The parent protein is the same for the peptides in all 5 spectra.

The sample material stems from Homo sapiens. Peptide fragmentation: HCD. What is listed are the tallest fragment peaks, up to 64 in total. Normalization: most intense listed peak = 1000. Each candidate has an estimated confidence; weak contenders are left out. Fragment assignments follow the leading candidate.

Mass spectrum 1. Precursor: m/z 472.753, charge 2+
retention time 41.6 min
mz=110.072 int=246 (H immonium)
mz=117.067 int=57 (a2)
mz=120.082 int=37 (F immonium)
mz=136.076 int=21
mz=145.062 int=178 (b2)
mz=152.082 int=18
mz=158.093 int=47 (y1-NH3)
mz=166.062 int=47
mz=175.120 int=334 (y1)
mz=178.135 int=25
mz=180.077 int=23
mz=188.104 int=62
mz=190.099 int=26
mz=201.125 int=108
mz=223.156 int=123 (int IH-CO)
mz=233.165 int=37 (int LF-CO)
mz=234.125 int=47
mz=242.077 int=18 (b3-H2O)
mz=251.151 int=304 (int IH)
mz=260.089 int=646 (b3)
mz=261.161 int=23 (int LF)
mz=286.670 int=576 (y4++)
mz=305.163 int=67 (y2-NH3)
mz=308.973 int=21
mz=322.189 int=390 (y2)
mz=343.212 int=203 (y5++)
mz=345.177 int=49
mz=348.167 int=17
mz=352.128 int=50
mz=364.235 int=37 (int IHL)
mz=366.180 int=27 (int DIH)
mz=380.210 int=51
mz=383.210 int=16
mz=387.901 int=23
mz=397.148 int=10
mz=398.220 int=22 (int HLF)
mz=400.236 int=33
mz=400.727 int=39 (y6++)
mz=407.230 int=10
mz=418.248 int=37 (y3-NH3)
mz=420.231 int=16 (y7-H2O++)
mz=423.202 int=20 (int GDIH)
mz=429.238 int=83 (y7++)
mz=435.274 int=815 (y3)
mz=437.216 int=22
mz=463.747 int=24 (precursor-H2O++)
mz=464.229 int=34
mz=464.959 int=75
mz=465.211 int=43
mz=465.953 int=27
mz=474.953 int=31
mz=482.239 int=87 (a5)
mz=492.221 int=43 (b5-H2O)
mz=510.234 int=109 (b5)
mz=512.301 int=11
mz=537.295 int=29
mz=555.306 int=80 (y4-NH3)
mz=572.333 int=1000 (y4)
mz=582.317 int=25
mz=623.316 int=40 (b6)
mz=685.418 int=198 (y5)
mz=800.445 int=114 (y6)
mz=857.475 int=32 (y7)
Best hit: SGDIHLFR [high, 99%]

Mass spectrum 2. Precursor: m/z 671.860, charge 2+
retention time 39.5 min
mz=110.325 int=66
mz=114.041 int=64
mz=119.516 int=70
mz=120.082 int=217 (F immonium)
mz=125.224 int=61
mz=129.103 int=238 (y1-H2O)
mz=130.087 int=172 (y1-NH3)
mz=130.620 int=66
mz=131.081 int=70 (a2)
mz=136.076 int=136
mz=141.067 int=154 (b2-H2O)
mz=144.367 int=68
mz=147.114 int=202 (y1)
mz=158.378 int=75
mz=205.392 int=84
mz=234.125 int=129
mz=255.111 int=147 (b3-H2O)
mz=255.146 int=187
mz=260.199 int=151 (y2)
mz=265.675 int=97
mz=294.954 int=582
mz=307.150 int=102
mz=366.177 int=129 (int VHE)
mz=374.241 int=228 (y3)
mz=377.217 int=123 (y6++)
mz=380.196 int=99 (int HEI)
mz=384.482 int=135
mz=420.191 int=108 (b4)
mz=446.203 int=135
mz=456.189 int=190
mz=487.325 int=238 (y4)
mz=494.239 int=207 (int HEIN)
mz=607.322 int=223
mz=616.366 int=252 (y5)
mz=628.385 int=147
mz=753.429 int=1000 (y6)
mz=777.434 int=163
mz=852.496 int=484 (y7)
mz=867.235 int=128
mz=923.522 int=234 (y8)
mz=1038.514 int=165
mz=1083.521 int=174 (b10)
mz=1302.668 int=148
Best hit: GTNFAVHEINIK [high, 99%]

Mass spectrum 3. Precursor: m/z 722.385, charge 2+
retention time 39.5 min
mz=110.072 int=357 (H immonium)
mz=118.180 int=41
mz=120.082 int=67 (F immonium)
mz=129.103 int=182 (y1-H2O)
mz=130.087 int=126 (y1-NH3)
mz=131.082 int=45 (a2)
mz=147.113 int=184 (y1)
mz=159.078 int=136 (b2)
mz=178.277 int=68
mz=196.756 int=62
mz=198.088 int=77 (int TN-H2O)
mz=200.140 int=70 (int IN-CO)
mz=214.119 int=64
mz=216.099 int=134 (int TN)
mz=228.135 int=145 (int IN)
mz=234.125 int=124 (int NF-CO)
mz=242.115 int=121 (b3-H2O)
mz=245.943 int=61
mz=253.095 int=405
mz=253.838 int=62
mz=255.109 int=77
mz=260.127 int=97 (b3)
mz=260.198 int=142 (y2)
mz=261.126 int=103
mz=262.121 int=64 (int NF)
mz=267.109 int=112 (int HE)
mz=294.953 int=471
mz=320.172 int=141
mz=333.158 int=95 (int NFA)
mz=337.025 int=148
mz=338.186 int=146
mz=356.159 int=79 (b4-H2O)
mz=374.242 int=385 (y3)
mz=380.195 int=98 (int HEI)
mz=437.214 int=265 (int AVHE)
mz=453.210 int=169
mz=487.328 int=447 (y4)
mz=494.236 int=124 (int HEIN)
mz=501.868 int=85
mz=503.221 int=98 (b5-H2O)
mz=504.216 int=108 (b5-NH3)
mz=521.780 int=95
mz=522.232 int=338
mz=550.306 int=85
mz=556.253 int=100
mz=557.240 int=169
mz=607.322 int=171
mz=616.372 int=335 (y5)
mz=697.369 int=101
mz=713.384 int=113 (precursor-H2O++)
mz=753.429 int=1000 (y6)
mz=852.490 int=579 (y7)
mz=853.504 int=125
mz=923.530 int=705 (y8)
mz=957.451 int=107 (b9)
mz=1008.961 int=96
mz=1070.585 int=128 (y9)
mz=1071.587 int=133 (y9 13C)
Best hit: TGTNFAVHEINIK [high, 99%]

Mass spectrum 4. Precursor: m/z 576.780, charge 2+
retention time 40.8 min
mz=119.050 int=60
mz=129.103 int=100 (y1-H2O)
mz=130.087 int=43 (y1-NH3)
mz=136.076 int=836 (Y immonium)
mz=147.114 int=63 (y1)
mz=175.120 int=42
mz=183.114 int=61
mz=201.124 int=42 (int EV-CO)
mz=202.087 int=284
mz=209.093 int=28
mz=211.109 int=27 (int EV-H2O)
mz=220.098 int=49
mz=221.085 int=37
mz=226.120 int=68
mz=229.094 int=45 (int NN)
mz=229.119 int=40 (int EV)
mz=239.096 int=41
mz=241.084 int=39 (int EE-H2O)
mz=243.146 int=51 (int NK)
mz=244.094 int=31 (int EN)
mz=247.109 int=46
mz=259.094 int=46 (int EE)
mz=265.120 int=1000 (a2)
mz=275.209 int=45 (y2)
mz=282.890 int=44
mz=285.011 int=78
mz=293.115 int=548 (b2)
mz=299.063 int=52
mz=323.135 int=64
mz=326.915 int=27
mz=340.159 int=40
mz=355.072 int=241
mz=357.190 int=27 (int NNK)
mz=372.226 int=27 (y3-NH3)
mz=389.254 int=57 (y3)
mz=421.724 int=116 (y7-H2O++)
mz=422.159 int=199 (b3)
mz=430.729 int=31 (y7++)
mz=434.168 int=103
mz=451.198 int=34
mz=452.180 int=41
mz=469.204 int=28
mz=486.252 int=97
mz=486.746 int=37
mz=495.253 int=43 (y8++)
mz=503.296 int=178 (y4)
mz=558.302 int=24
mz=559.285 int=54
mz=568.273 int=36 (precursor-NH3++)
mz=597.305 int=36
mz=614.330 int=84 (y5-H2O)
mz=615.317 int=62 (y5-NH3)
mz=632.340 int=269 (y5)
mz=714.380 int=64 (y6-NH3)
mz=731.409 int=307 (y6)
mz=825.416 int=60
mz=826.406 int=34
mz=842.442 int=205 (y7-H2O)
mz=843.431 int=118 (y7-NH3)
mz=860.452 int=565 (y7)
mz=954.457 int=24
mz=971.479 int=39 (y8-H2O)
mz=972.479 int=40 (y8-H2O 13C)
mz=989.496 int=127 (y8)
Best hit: YEEVENNKK [high, 99%]

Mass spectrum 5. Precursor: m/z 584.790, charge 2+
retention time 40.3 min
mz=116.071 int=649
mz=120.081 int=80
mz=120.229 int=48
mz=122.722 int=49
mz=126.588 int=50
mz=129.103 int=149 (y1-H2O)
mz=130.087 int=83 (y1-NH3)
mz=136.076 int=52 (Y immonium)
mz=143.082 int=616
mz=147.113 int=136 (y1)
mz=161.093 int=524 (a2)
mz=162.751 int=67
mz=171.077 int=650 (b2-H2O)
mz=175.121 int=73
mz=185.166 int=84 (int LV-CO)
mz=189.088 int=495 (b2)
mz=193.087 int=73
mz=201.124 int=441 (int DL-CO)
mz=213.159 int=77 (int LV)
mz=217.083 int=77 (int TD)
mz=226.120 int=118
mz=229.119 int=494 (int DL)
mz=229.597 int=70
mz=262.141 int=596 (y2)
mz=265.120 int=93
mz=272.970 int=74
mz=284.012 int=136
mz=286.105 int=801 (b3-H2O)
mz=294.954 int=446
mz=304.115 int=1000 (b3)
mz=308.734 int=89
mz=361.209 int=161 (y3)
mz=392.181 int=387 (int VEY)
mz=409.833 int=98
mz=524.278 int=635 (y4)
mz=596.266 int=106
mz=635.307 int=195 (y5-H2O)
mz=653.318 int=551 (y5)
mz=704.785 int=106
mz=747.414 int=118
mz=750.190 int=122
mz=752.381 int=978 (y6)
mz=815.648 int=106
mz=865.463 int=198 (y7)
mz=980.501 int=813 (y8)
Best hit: STDLVEYVDK [high, 99%]

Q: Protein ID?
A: Protein FAM81B (FAM81B, Q96LP2).

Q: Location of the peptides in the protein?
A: STDLVEYVDK (89-98), TGTNFAVHEINIK (193-205), GTNFAVHEINIK (194-205), SGDIHLFR (228-235), YEEVENNKK (307-315).

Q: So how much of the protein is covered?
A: covered=40; length=452 residues; coverage=9%